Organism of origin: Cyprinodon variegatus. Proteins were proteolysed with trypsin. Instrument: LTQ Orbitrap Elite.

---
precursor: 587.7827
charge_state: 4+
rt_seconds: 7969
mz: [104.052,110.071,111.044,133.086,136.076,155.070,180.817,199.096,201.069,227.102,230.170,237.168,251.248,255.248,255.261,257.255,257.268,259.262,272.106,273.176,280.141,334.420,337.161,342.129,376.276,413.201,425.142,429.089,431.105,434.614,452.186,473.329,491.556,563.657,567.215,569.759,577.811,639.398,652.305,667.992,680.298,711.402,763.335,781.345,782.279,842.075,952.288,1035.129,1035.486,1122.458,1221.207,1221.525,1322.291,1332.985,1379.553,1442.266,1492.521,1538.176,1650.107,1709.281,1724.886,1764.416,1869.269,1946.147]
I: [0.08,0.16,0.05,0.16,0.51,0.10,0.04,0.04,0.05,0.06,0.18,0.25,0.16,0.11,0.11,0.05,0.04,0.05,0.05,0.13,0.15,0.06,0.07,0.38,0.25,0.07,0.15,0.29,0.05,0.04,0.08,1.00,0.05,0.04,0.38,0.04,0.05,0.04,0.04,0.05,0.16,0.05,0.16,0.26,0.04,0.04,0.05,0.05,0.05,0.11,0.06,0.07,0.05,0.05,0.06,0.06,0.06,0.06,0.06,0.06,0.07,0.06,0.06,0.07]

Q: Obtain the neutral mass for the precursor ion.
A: First m/z − 1.00728, then × 4: 2347.102 Da.

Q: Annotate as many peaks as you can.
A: 104.052 imm M; 110.071 imm H; 136.076 imm Y; 227.102 int. PE; 230.170 tag ion; 237.168 y2²⁺; 280.141 b3; 337.161 b4; 342.129 int. PED; 376.276 y1; 425.142 int. HGDD; 452.186 b5; 473.329 y2; 567.215 b6; 652.305 a7; 680.298 b7; 763.335 b8-H2O; 781.345 b8; 1122.458 b11; 1221.525 b12

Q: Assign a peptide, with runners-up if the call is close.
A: AAHGDDITPEDVMSAAMYPK[TMT6plex] - firm, 99%